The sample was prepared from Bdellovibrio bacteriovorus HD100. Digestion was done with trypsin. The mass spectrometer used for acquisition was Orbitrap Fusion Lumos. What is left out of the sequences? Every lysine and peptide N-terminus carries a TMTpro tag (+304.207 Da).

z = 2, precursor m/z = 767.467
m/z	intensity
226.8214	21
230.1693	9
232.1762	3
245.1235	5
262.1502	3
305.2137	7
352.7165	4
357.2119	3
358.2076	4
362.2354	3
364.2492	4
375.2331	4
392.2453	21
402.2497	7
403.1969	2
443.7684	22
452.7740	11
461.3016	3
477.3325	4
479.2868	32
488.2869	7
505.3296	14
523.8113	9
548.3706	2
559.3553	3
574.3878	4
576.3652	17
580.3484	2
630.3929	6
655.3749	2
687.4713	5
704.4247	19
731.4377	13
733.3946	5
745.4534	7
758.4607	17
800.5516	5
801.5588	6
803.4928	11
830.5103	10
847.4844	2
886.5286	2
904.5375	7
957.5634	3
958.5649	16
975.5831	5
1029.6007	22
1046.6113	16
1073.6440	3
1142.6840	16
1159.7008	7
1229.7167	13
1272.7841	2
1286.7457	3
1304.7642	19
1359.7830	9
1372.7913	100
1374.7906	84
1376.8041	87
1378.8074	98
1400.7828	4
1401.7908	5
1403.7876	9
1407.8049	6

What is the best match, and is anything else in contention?
SLAQVTAALLSR (0.99)

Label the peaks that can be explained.
245.1235 → y2-NH3
262.1502 → y2
305.2137 → intact tag
357.2119 → internal TAAL
358.2076 → y3-NH3
364.2492 → a1
375.2331 → y3
392.2453 → b1
477.3325 → a2
505.3296 → b2
548.3706 → a3
559.3553 → y5
576.3652 → b3
630.3929 → y6
704.4247 → b4
731.4377 → y7
758.4607 → precursor-H2O(2+)
803.4928 → b5
830.5103 → y8
886.5286 → b6-H2O
904.5375 → b6
957.5634 → b7-H2O
958.5649 → y9
975.5831 → b7
1029.6007 → y10
1046.6113 → b8
1142.6840 → y11
1159.7008 → b9
1272.7841 → b10

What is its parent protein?
Phosphate-specific transport system accessory protein PhoU (phoU, Q6MP49), residues 29 to 40.

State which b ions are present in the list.
b1, b2, b3, b4, b5, b6, b7, b8, b9 and b10.

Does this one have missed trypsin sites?
No site was missed.